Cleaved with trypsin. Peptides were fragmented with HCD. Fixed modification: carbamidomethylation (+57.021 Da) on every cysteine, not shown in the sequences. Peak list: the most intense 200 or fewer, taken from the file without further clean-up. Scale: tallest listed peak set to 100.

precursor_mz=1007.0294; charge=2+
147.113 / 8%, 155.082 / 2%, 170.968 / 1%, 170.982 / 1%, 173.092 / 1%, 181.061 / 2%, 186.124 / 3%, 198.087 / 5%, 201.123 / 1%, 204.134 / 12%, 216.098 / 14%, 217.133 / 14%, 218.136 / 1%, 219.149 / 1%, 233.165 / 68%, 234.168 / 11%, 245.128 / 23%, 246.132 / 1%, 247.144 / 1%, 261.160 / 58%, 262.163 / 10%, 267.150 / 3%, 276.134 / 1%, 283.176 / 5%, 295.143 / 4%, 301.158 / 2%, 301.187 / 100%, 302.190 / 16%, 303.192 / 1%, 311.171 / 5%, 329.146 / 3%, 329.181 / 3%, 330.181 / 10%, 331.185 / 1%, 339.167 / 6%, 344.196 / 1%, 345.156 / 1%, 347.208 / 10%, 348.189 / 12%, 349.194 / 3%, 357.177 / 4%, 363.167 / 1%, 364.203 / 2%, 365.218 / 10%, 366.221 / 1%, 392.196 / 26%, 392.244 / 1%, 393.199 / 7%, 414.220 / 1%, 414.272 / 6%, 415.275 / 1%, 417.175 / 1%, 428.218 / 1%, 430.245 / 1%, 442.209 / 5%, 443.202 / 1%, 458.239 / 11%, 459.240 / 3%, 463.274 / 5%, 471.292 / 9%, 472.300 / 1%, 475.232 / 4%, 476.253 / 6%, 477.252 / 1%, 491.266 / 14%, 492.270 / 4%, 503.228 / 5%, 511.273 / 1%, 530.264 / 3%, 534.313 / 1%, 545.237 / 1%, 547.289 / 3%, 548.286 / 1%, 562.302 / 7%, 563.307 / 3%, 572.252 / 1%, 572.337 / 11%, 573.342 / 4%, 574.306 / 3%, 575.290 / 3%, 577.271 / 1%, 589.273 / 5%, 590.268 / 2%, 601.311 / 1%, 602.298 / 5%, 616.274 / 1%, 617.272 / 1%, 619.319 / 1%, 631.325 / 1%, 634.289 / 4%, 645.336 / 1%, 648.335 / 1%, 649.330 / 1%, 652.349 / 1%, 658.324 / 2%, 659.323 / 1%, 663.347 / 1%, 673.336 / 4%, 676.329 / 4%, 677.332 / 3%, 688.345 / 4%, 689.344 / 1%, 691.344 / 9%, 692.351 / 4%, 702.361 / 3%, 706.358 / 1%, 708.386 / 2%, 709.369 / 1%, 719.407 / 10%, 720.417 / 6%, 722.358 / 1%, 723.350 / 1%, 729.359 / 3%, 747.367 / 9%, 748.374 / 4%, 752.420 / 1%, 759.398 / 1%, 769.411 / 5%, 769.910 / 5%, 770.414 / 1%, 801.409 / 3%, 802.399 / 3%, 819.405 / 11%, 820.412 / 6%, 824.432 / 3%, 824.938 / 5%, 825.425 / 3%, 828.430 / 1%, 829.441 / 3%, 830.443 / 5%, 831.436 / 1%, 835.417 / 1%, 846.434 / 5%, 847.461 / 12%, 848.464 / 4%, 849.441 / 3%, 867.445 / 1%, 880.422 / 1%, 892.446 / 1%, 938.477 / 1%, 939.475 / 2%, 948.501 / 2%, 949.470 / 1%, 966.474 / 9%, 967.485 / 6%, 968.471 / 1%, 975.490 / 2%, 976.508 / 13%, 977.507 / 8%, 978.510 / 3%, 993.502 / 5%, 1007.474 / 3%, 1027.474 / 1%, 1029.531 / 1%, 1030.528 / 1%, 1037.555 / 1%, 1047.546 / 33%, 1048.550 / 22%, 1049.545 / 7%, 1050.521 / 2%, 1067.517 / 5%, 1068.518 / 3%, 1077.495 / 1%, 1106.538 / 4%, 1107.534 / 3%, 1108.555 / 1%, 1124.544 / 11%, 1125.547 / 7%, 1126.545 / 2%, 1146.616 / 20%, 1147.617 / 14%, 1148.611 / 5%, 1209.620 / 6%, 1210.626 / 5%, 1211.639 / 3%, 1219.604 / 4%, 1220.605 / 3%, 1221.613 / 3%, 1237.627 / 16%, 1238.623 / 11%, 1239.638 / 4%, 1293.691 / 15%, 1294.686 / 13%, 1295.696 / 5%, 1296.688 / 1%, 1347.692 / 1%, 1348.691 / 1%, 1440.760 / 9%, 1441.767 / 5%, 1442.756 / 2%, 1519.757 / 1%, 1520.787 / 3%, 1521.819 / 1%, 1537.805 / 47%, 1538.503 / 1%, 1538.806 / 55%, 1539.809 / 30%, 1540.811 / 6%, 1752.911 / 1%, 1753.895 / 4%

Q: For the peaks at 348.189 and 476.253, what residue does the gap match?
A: Taking the difference yields 128.064, in agreement with glutamine (Q), residue mass 128.059.

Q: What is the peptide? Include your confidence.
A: FLSQPFFVAEQFTGLPGK (confidence 99%)

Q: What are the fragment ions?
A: 147.11 is y(1) | 204.13 is y(2) | 301.19 is y(3) | 414.27 is y(4) | 471.29 is y(5) | 572.34 is y(6) | 719.41 is y(7) | 847.46 is y(8) | 976.51 is y(9) | 1047.55 is y(10) | 1146.62 is y(11) | 1293.69 is y(12) | 1440.76 is y(13) | 1537.81 is y(14) | 769.41 is y(14)++ | 1752.91 is y(16) | 261.16 is b(2) | 348.19 is b(3) | 476.25 is b(4) | 867.45 is b(7) | 1037.56 is b(9) | 186.12 is y(2)-H2O | 283.18 is y(3)-H2O | 830.44 is y(8)-NH3 | 1029.53 is y(10)-H2O | 1520.79 is y(14)-NH3 | 824.43 is y(15)-H2O++ | 330.18 is b(3)-H2O | 458.24 is b(4)-H2O | 702.36 is b(6)-H2O | 849.44 is b(7)-H2O | 948.50 is b(8)-H2O | 949.47 is b(8)-NH3 | 233.17 is a(2) | 155.08 is int. PG | 198.09 is int. SQ-H2O | 201.12 is int. LS | 216.10 is int. SQ | 217.13 is int. PF-CO | 219.15 is int. FV-CO | 245.13 is int. PF | 247.14 is int. FV | 267.15 is int. FF-CO | 276.13 is int. QF | 295.14 is int. FF | 311.17 is int. LSQ-H2O | 329.15 is int. AEQ | 329.18 is int. LSQ | 392.20 is int. PFF | 491.27 is int. PFFV | 562.30 is int. PFFVA | 691.34 is int. PFFVAE | 218.14 is int. PF-CO isotope | 234.17 is a(2) isotope | 246.13 is int. PF isotope | 262.16 is b(2) isotope | 302.19 is y(3) isotope | 303.19 is y(3) 2nd isotope | 331.19 is b(3)-H2O isotope | 349.19 is b(3) isotope | 393.20 is int. PFF isotope | 415.28 is y(4) isotope | 459.24 is b(4)-H2O isotope | 472.30 is y(5) isotope | 477.25 is b(4) isotope | 492.27 is int. PFFV isotope | 563.31 is int. PFFVA isotope | 573.34 is y(6) isotope | 692.35 is int. PFFVAE isotope | 769.91 is y(14)++ isotope | 770.41 is y(14)++ 2nd isotope | 824.94 is y(15)-H2O++ isotope | 848.46 is y(8) isotope | 977.51 is y(9) isotope | 978.51 is y(9) 2nd isotope | 1030.53 is y(10)-H2O isotope | 1048.55 is y(10) isotope | 1049.55 is y(10) 2nd isotope | 1147.62 is y(11) isotope | 1148.61 is y(11) 2nd isotope | 1294.69 is y(12) isotope | 1295.70 is y(12) 2nd isotope | 1441.77 is y(13) isotope | 1538.81 is y(14) isotope | 1539.81 is y(14) 2nd isotope | 1540.81 is y(14) 3rd isotope

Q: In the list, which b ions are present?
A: b2, b3, b4, b7 and b9.

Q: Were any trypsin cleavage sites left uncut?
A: Zero.

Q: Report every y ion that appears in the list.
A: y1, y2, y3, y4, y5, y6, y7, y8, y9, y10, y11, y12, y13, y14 and y16.